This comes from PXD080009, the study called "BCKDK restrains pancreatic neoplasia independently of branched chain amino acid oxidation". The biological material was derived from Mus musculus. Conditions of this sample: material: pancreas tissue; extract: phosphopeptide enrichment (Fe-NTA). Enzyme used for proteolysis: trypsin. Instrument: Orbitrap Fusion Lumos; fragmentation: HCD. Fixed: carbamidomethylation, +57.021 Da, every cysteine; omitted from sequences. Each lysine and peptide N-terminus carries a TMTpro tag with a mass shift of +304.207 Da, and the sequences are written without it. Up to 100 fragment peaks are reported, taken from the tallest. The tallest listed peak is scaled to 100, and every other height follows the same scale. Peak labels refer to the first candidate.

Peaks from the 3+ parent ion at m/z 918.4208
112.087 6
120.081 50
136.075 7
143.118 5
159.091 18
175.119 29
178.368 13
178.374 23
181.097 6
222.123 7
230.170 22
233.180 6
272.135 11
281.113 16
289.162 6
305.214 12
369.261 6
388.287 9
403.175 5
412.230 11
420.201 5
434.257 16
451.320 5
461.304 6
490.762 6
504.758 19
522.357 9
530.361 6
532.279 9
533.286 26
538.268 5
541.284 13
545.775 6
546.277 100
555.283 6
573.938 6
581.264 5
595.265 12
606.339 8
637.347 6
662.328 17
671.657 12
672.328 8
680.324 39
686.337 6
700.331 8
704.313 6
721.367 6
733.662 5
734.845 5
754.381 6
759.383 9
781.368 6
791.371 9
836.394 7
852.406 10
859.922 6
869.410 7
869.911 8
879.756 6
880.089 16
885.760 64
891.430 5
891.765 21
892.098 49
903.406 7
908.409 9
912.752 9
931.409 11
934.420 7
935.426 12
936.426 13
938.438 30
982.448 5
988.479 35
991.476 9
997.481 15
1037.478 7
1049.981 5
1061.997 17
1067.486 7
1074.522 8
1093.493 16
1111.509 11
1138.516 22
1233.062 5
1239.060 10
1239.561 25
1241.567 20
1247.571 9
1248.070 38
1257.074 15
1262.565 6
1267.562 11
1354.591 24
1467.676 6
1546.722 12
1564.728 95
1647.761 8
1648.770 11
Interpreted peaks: y1 (175.119), y2 (289.162), y3 (420.201), y4 (533.286), y5 (662.328), y6 (791.371), y7 (938.438), y8 (1067.486), y9 (1138.516), y10 (1267.562), y11 (1354.591), y12 (1467.676), y13 (1564.728), b1 (434.257), b3 (680.324), b4 (781.368), b5 (852.406), b6²⁺ (504.758), b7²⁺ (595.265), b9²⁺ (700.331), b13²⁺ (908.409), y2-NH3 (272.135), y3-NH3 (403.175), y13-H2O (1546.722), y14-H3PO4 (1647.761), y17-H3PO4²⁺ (988.479), y19-H3PO4²⁺ (1111.509), b6-NH3 (991.476), b7-H3PO4²⁺ (546.277), b10-H2O²⁺ (734.845), b11-H3PO4²⁺ (759.383), b15-H3PO4²⁺ (997.481), b16-H3PO4²⁺ (1061.997), precursor-H3PO4³⁺ (885.760), precursor-NH3³⁺ (912.752), imm R-NH3 (112.087), imm F (120.081), tag ion (305.214), y14-H3PO4 M+1 (1648.770)
First choice: EMDTART(ph)PLSEAEFEEIMNR
Match confidence: 99%
Could also be: none in contention
PTMs: phosphorylation on T7; Calculated monoisotopic mass: 2752.2410 Da; Share of listed intensity explained: 55%; Measured neutral mass: 2752.241 Da; Residues whose order the peaks leave open: M2-D3